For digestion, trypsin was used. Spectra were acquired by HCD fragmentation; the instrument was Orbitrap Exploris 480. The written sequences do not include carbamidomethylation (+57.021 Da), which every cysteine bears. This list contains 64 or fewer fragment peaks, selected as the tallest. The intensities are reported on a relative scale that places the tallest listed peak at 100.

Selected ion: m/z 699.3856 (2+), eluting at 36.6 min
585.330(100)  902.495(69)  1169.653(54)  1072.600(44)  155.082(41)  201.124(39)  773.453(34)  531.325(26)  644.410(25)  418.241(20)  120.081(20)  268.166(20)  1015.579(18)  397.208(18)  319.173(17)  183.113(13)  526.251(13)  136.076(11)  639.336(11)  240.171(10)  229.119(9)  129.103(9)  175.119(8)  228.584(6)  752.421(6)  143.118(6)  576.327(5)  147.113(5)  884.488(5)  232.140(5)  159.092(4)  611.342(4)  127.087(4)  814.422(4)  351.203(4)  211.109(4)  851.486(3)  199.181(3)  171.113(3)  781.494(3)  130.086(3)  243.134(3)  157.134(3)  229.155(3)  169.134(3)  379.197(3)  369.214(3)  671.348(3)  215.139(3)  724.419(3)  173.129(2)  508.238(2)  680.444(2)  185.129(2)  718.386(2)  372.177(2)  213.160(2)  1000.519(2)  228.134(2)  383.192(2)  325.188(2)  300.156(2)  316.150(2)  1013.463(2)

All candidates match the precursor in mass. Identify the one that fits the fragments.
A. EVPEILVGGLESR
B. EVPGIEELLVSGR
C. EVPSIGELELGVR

EVPGIEELLVSGR, option B. Matched fragment ions of the b and y series: 5 for A, 14 for B and 5 for C.

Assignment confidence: very strong
Fragment matches:
175.119 y1
232.140 y2
319.173 y3
418.241 y4
531.325 y5
644.410 y6
773.453 y7
902.495 y8
1015.579 y9
1072.600 y10
1169.653 y11
585.330 y11^2
229.119 b2
383.192 b4
884.488 y8-H2O
576.327 y11-H2O^2
211.109 b2-H2O
201.124 a2
127.087 internal PG-CO
143.118 internal GI-CO
155.082 internal PG
171.113 internal GI
213.160 internal LV
215.139 internal IE-CO
243.134 internal IE
268.166 internal PGI
300.156 internal GIE
372.177 internal IEE
397.208 internal PGIE
526.251 internal PGIEE
639.336 internal PGIEEL